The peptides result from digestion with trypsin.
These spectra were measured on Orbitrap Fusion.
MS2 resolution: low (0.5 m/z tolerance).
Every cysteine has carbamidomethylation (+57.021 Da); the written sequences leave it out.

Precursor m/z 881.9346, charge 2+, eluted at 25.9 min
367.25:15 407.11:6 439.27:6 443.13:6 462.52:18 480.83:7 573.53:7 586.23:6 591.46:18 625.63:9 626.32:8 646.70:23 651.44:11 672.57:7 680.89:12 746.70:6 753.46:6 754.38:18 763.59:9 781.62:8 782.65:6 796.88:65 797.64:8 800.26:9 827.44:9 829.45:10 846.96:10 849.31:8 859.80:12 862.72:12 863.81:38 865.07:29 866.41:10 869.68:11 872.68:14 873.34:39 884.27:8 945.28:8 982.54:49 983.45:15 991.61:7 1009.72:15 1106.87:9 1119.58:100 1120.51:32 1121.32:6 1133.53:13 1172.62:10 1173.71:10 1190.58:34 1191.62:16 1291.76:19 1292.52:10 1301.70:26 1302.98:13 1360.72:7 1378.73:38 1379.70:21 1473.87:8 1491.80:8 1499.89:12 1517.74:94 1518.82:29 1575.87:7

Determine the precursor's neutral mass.
1761.855 Da [(m/z − 1.00728) × 2].

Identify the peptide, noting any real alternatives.
GITISTAHVEYETDAR
Assignment confidence: confident

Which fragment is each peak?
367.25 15 b4-H2O+
407.11 6 ?
439.27 6 ?
443.13 6 ?
462.52 18 ?
480.83 7 ?
573.53 7 b6+
586.23 6 ?
591.46 18 y5+
625.63 9 ?
626.32 8 b7-H2O+
646.70 23 y11++
651.44 11 b12++
672.57 7 ?
680.89 12 y12-H2O++
746.70 6 y13++
753.46 6 a8+
754.38 18 y6+
763.59 9 b8-H2O+
781.62 8 b8+
782.65 6 ?
796.88 65 y14++
797.64 8 ?
800.26 9 ?
827.44 9 ?
829.45 10 ?
846.96 10 ?
849.31 8 ?
859.80 12 ?
862.72 12 ?
863.81 38 ?
865.07 29 ?
866.41 10 y7-NH3+
869.68 11 ?
872.68 14 ?
873.34 39 precursor-H2O++
884.27 8 ?
945.28 8 ?
982.54 49 y8+
983.45 15 y8+ 13C
991.61 7 b10-H2O+
1009.72 15 b10+
1106.87 9 ?
1119.58 100 y9+
1120.51 32 y9+ 13C
1121.32 6 ?
1133.53 13 ?
1172.62 10 b11+ or y10-H2O+
1173.71 10 ?
1190.58 34 y10+
1191.62 16 y10+ 13C
1291.76 19 y11+
1292.52 10 ?
1301.70 26 b12+
1302.98 13 ?
1360.72 7 y12-H2O+
1378.73 38 y12+
1379.70 21 y12+ 13C
1473.87 8 y13-H2O+
1491.80 8 y13+
1499.89 12 ?
1517.74 94 b14+
1518.82 29 b14+ 13C
1575.87 7 y14-NH3+

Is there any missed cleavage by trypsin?
None present.